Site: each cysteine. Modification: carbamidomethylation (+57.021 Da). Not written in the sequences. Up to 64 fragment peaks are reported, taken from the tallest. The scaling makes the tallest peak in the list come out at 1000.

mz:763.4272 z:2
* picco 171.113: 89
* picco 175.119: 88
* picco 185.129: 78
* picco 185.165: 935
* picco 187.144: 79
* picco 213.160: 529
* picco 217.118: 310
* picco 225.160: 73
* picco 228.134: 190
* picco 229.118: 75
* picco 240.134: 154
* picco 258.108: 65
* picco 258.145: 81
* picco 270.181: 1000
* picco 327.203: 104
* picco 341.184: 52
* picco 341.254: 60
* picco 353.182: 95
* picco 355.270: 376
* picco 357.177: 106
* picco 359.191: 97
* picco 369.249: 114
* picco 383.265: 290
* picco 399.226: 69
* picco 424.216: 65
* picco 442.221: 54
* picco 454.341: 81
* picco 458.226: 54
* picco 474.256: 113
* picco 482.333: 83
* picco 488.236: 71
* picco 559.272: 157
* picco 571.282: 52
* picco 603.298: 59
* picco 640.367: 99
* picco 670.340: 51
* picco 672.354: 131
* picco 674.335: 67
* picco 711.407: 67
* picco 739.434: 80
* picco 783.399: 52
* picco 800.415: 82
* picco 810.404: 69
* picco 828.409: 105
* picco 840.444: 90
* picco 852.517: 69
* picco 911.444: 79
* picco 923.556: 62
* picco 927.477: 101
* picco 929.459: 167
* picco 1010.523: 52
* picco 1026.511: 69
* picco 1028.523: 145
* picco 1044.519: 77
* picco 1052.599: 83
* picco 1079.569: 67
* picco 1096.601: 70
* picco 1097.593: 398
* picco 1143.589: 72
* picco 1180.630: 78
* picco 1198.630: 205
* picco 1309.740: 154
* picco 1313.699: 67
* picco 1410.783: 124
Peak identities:
- 171.113: GL internal
- 185.129: LA internal
- 185.165: a2
- 213.160: b2
- 217.118: y2
- 229.118: VE internal
- 240.134: EK-18 internal
- 258.108: EQ internal
- 258.145: EK internal
- 270.181: b3
- 341.184: KET-18 internal
- 355.270: a4
- 357.177: VEQ internal
- 359.191: KET internal
- 369.249: VGLV internal
- 383.265: b4
- 399.226: GLVE internal
- 454.341: a5
- 458.226: AEKE internal
- 474.256: y4
- 482.333: b5
- 488.236: EKET internal
- 603.298: y5
- 674.335: y6
- 739.434: b7
- 852.517: b8
- 923.556: b9
- 1026.511: y9-18
- 1044.519: y9
- 1052.599: b10
- 1143.589: y10
- 1309.740: b12
- 1313.699: y12
- 1410.783: b13
ID: LVGLVEQLAEKETP (99%)
Modifications: none | Elemental formula: C68H116N16O23 | Calculated monoisotopic mass: 1524.8399 Da | Error: -0.1 ppm | Matched intensity: 65% | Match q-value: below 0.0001 | Protein: UDP-N-acetylglucosamine--N-acetylmuramyl-(pentapeptide) pyrophosphoryl-undecaprenol N-acetylglucosamine transferase (murG, Q5LU63) | Species: Ruegeria pomeroyi | Precursor neutral mass: 1524.840 Da | Order not fixed by the main ion series: L1-V2, E6-Q7, K11-E12

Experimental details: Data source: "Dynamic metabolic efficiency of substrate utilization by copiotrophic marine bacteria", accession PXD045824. The study covers Alteromonas macleodii and Ruegeria pomeroyi DSS-3. Conditions of this sample: strain: DSS-3; material: cells; medium: glucose + acetate. Protease: trypsin. The instrument was Orbitrap Fusion.